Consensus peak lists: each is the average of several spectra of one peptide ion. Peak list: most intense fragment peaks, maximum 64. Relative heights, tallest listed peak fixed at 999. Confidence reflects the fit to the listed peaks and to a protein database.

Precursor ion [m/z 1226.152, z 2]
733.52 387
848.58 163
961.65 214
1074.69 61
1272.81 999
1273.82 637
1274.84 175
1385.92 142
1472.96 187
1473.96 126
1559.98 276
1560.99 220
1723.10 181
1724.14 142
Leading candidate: PLSVSSSAYSSLPTIIDSGTVITR
Estimated confidence: probable, 90%
Modified residues: none
Cleavages seen: 9 of 23
Residues the ladder does not order: P1-A8, P13-T14, S18-R24
Fragment annotation:
mz,ion
733.52,y(7)
848.58,y(8)
961.65,y(9)
1074.69,y(10)
1272.81,y(12)
1273.82,y(12)+i
1385.92,y(13)
1472.96,y(14)
1473.96,y(14)+i
1559.98,y(15)
1560.99,y(15)+i
1723.10,y(16)
1724.14,y(16)+i

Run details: Sample source (organism): Zea mays. Method used for fragmentation: HCD. Fragments were measured at unit resolution, so match them within 0.5 m/z.